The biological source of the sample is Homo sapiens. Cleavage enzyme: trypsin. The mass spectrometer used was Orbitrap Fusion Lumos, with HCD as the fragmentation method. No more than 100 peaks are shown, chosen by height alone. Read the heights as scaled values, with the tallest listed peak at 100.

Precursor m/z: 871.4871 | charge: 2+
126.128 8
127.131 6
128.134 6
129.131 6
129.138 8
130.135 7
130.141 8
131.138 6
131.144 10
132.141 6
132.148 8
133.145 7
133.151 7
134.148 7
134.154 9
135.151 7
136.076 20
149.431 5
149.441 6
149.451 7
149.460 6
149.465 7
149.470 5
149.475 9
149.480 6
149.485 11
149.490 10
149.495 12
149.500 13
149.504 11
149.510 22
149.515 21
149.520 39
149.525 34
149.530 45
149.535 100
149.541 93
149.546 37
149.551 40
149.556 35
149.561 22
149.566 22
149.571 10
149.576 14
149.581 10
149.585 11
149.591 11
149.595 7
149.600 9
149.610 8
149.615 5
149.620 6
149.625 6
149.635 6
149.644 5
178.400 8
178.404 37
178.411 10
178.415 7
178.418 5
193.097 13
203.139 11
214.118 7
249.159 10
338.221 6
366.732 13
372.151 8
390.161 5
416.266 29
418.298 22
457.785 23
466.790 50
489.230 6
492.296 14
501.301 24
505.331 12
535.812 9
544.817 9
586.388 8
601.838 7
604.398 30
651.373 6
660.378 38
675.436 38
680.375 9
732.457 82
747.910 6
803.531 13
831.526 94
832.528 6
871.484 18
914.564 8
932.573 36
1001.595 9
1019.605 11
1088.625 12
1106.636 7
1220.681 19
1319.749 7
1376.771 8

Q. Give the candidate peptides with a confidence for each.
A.
1. [+304.2071]-ISVAGVTSSNVGYLA (confidence 0.99)

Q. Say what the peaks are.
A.
  126.128 reporter ion
  127.131 reporter ion
  128.134 reporter ion
  129.131 reporter ion
  129.138 reporter ion
  130.135 reporter ion
  130.141 reporter ion
  131.138 reporter ion
  131.144 reporter ion
  132.141 reporter ion
  132.148 reporter ion
  133.145 reporter ion
  133.151 reporter ion
  134.148 reporter ion
  134.154 reporter ion
  135.151 reporter ion
  136.076 immonium Y
  203.139 y2
  390.161 int TSSN
  418.298 b1
  505.331 b2
  586.388 b3-18
  604.398 b3
  675.436 b4
  732.457 b5
  803.531 a6
  831.526 b6
  832.528 b6+i
  871.484 p(2+)
  914.564 b7-18
  932.573 b7
  1001.595 b8-18
  1019.605 b8
  1088.625 b9-18
  1106.636 b9
  1220.681 b10
  1319.749 b11
  1376.771 b12

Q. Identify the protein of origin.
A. Aspartate aminotransferase, mitochondrial (GOT2, P00505), residues 408 to 422.

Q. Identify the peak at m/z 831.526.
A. m/z 831.526 = b6; the first 6 residues (ISVAGV), charge 1+.

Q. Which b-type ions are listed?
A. b1, b2, b3, b4, b5, b6, b7, b8, b9, b10, b11 and b12.

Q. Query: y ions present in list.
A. y2.